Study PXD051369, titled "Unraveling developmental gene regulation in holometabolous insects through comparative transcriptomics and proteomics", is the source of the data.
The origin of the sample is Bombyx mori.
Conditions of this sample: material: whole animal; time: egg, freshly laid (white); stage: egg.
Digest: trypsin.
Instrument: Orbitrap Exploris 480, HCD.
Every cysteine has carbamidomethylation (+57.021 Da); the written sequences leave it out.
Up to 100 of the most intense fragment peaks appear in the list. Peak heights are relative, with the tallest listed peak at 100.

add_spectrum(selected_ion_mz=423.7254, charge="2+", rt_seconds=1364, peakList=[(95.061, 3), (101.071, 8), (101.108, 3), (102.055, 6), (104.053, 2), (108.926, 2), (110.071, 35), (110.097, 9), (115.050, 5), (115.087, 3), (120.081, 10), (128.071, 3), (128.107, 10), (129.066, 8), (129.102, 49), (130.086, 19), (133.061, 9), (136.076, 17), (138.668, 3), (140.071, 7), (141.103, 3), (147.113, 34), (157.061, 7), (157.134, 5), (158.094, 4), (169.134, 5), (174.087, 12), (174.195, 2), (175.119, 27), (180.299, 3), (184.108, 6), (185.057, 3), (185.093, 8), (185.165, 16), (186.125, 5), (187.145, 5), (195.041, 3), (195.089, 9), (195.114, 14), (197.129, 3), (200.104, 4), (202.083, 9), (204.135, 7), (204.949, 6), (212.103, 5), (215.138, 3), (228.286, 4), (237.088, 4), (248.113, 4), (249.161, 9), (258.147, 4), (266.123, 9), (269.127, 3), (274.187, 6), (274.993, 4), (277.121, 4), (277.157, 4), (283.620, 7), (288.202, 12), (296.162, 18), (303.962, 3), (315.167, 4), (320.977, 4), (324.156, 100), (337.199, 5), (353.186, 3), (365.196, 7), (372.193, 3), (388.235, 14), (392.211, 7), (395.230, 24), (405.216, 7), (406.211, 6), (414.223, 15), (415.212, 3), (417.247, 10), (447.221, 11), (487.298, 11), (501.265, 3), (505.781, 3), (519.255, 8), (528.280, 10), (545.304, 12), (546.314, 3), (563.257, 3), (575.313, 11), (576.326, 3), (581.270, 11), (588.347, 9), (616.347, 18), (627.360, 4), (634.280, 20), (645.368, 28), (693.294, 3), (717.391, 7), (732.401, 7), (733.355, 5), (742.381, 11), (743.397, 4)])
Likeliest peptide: NSGTVNVR
Chance of being right: 0.90
Mods: none
Error: +0.8 ppm
Explained intensity: 15%
Backbone bonds with an ion: 7 of 7
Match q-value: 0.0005
Observed mass: 845.436 Da
Order not shown by the fragments: none
Interpreted peaks: 645.368 -> y6; 175.119 -> y1; 388.235 -> y3; 174.087 -> a2; 487.298 -> y4; 202.083 -> b2; 588.347 -> y5; 732.401 -> y7; 274.187 -> y2; 627.360 -> y6-H2O; 158.094 -> y1-NH3; 185.057 -> b2-NH3; 415.212 -> precursor-NH3^2+
Probable second peptide in the scan: HGAVTDIKDQGK/3 at m/z 423.56, with 147.113 -> y1; 195.089 -> b2; 204.135 -> y2; 266.123 -> b3; 365.196 -> b4; 447.221 -> y4; 575.313 -> y5; 581.270 -> b6